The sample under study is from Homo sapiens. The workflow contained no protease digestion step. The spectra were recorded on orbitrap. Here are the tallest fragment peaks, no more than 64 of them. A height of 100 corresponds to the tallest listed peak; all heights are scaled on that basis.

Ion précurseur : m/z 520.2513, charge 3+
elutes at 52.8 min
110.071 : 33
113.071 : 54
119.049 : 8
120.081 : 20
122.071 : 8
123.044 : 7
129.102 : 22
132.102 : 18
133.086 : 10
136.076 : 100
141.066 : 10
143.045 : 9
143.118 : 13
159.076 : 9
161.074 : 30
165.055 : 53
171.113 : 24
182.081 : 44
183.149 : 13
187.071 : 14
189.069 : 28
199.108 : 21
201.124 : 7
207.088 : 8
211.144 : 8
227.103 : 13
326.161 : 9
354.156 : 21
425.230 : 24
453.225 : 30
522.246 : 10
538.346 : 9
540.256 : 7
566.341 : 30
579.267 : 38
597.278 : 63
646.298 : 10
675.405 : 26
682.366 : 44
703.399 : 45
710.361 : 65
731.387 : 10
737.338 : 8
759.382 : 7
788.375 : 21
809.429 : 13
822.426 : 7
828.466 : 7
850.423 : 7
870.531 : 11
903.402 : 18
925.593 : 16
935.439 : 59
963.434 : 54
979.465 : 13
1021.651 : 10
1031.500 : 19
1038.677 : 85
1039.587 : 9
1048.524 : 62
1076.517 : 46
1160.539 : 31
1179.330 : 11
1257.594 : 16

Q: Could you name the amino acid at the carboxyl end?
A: Tyrosine [Y].

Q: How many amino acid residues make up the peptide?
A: Residue count: 13.

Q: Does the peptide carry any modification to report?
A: No, nothing to report.

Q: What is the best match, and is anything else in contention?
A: GMLPEKDCRYALY - almost certain, 99%

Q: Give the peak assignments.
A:
136.08 → imm. Y
161.07 → a2
182.08 → y1
189.07 → b2
597.28 → b10^2+
788.38 → y6
903.40 → y7
1031.50 → y8
1160.54 → y9
1257.59 → y10

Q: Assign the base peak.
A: mz=136.076; ion=imm. Y; description=the immonium ion of tyrosine

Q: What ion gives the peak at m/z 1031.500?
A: The peak at m/z 1031.500 comes from y8, that is, the last 8 residues (KDCRYALY), charge 1+.

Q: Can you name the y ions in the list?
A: y1, y6, y7, y8, y9 and y10.

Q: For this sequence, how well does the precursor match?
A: The calculated m/z comes out at 520.2513, for an error of +0.1 ppm.